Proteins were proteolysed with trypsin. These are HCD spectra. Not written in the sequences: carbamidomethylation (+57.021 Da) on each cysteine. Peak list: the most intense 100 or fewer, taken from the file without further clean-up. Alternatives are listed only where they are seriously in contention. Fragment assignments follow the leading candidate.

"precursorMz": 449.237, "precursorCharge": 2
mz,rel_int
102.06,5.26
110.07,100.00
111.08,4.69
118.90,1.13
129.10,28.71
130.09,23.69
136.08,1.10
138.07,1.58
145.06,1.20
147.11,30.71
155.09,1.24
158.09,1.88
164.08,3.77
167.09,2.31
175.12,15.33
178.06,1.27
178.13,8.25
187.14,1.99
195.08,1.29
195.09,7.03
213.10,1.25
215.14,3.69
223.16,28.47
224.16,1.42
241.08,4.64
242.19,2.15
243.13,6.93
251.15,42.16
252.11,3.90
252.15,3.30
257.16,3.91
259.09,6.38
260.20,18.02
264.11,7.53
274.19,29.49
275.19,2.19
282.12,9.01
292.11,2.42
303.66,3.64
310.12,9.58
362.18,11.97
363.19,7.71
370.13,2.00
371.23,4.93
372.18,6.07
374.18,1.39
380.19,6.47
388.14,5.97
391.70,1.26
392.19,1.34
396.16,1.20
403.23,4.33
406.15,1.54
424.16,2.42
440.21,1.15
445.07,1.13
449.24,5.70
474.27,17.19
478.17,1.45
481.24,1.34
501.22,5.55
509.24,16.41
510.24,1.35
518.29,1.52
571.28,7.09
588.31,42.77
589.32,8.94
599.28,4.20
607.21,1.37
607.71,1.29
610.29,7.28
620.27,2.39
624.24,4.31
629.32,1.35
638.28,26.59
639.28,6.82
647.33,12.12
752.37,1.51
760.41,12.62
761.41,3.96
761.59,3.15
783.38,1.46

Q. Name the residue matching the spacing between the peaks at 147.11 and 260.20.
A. For a gap of 113.09, the match is leucine or isoleucine (L/I), with residue mass 113.08.

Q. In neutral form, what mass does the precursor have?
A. Taking the proton mass 1.00728 off the m/z and then multiplying by 2 gives 896.459 Da.

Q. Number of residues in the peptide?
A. A total of 7 residues.

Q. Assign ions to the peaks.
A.
m/z 102.06: imm. E
m/z 110.07: imm. H
m/z 111.08: imm. H M+1
m/z 129.10: y1-H2O+
m/z 130.09: y1-NH3+
m/z 147.11: y1+
m/z 215.14: internal LE-CO
m/z 223.16: a2+
m/z 224.16: a2+ M+1
m/z 241.08: internal EE-H2O
m/z 242.19: y2-H2O+
m/z 243.13: internal LE
m/z 251.15: b2+
m/z 252.15: b2+ M+1
m/z 259.09: internal EE
m/z 260.20: y2+
m/z 362.18: b3-H2O+
m/z 370.13: internal EEE-H2O
m/z 371.23: y3-H2O+
m/z 372.18: internal LEE
m/z 380.19: b3+
m/z 388.14: internal EEE
m/z 449.24: precursor++
m/z 481.24: a4+
m/z 501.22: internal LEEE
m/z 509.24: b4+
m/z 510.24: b4+ M+1
m/z 518.29: y4+
m/z 610.29: a5+
m/z 620.27: b5-H2O+
m/z 629.32: y5-H2O+
m/z 638.28: b5+
m/z 639.28: b5+ M+1
m/z 647.33: y5+
m/z 760.41: y6+
m/z 761.41: y6+ M+1

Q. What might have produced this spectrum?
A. HLEEELK (99%)

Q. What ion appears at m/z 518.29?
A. The signal at m/z 518.29 corresponds to y4+, namely the last 4 residues (EELK), charge 1+.

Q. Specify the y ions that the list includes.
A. y1, y2, y4, y5 and y6.

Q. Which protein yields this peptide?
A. High affinity immunoglobulin gamma Fc receptor I (FCGR1A, P12314, Homo sapiens), residues 346 to 352; it is shared, with other genes numbering 3.